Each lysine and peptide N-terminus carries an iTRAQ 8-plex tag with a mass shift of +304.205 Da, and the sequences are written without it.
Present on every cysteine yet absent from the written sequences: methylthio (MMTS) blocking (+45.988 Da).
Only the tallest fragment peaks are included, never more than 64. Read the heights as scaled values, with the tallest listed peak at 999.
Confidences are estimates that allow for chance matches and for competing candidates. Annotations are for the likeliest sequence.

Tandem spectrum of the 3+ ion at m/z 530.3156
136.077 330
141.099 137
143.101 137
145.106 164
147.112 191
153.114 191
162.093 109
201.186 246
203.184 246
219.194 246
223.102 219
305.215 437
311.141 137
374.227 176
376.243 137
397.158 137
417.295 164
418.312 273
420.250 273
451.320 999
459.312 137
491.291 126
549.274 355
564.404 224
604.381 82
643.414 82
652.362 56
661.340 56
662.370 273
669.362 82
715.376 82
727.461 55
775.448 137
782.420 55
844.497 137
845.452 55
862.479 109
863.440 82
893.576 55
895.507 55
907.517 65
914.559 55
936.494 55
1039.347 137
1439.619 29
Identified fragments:
451.320  y1
564.404  y2
727.461  y3
549.274  b2
662.370  b3
775.448  b4
862.479  b5
136.077  Y immonium
305.215  tag ion
Matches:
1. DELLSYIK: 0.99
Modified residues: only the fixed ones
Molecular formula: C59[13C]14H121N15[15N]2O21
Mass error: -5.3 ppm
Intensity explained: 39%
Bond coverage: 6 of 7
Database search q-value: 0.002
Protein: CCA tRNA nucleotidyltransferase 1, mitochondrial (TRNT1, Q96Q11)
Protein positions: 425-432
Protein's organism: Homo sapiens
Neutral mass: 1587.925 Da
Order not shown by the fragments: D1-E2

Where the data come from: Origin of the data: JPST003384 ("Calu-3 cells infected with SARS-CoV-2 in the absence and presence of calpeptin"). Species sampled: Homo sapiens. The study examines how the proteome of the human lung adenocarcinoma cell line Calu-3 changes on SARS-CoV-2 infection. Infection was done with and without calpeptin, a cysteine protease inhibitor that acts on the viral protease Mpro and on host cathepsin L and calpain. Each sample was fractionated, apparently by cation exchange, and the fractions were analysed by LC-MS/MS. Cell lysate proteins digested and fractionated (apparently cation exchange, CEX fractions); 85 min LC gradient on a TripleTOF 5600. Recorded for this sample: strain: Calu-3; material: cells. The protease used was trypsin. Instrument for these spectra: TripleTOF 5600.